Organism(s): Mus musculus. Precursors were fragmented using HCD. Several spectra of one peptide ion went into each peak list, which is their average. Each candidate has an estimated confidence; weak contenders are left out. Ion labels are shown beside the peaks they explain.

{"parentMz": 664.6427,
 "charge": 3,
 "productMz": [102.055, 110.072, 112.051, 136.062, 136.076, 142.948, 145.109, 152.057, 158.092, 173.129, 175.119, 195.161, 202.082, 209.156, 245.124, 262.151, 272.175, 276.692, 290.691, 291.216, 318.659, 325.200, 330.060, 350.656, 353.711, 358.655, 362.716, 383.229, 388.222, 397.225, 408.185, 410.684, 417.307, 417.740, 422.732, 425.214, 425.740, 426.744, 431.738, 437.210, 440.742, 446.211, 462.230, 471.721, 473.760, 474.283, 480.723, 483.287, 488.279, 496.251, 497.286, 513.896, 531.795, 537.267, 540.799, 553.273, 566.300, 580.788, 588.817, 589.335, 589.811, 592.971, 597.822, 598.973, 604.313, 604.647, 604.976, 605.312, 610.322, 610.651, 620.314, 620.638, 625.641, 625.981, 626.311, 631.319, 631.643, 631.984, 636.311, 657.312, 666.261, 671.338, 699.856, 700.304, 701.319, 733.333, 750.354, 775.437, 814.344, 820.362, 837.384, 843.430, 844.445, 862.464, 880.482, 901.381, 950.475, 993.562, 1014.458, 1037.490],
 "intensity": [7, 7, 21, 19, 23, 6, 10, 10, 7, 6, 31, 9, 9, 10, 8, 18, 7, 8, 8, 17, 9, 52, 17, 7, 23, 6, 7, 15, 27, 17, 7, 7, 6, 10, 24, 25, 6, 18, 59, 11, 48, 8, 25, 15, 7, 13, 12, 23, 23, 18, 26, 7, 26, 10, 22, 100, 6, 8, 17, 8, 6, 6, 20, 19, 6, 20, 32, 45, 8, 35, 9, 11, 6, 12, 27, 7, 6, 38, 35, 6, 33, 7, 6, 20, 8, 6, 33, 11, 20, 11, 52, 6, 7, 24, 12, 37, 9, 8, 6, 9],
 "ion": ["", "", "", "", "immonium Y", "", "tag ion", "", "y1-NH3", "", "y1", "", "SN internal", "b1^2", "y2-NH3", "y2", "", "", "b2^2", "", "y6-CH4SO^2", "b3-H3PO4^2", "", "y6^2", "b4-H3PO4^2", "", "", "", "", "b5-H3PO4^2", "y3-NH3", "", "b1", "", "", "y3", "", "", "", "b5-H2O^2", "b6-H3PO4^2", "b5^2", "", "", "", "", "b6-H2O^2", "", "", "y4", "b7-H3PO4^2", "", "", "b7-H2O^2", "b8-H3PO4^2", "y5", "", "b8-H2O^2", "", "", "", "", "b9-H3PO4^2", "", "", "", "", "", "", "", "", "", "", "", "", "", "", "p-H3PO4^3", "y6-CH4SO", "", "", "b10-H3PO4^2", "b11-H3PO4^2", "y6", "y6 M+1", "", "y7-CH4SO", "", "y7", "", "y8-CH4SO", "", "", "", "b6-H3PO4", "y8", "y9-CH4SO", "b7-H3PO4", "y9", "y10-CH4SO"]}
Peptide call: [+144.1021]-K[+144.1021]YS[+79.9663]GSSLSNM[+15.9949]GAYSR (prob. 85%); alternatively [+144.1021]-K[+144.1021]YSGS[+79.9663]SLSNM[+15.9949]GAYSR (prob. 15%)
Localization is not certain.
PTMs: an iTRAQ 4-plex tag on the N-terminus, an iTRAQ 4-plex tag on K1, phosphorylation on S3 and oxidation on M10; Elemental formula: C75[13C]6H131N22[15N]2O30PS; Theoretical neutral mass: 1990.9063 Da; Intensity explained: 50%; From protein: Pleckstrin homology-like domain family B member 2 (Phldb2, Q8K1N2); Protein's organism: Mus musculus; Order not shown by the fragments: S3-S5